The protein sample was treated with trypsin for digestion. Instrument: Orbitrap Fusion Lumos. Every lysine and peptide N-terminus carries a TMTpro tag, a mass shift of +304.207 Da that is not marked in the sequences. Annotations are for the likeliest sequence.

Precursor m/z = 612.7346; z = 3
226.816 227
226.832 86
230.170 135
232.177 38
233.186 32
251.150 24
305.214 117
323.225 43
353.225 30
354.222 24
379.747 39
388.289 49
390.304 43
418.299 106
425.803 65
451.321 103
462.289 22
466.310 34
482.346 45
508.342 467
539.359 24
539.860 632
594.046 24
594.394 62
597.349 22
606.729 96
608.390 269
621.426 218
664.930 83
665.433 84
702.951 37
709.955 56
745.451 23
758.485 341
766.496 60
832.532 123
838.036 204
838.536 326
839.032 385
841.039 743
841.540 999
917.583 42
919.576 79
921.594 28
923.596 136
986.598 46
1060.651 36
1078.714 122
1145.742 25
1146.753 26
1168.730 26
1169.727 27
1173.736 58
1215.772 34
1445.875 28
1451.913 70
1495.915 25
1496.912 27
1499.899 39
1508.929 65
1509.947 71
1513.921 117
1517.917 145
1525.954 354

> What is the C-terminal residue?
The residue is lysine (K).

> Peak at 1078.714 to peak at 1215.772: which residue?
With a residue mass of 137.059, histidine (H) matches the gap of 137.058.

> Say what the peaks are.
  451.32 y1 +K
  508.34 y2 +G
  621.43 y3 +L
  758.49 y4 +H
  379.75 y4++
  986.60 y6 +LD
  709.96 y7++ +K
  418.30 b1 +L
  425.80 b2++ +K
  482.35 b3++ +L
  1078.71 b4 +D
  539.86 b4++
  1215.77 b5 +H
  608.39 b5++
  664.93 b6++ +L
  390.30 a1
  606.73 precursor-H2O+++
  305.21 whole tag
  665.43 b6++ 13C

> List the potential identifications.
LKLDHLGK (prob. 99%)